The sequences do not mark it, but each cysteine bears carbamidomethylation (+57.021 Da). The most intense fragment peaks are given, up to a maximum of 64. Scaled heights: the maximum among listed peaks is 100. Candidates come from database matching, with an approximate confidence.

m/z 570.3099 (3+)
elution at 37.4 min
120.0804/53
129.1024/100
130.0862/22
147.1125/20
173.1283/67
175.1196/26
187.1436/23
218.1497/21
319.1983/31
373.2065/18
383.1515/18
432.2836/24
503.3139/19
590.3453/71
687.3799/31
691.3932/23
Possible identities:
1. LTKFDLGNETSALTAK (good)
Modifications: none; Formula: C75H125N19O26; Bonds covered: 7 of 15; Protein match: DNA topoisomerase 1 (topA, A0A0H3CA12); Residues: 218-233; Residues whose order the peaks leave open: L1-E9
Peak identities: immonium F (120.0804) | y1-H2O (129.1024) | y1-NH3 (130.0862) | y1 (147.1125) | a2 (187.1436) | y2 (218.1497) | y3 (319.1983) | internal-TSAL (373.2065) | y4 (432.2836) | y5 (503.3139) | y6 (590.3453) | y7 (691.3932)

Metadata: The material is from Caulobacter vibrioides. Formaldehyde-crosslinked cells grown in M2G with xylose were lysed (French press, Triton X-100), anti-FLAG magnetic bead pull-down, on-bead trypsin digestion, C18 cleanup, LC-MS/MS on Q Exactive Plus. Experimental condition: strain: NA1000 derivative; material: cells; extract: anti-FLAG co-immunoprecipitation after formaldehyde crosslinking. Enzyme: trypsin. MS2 spectra: HCD, acquired on Q Exactive Plus.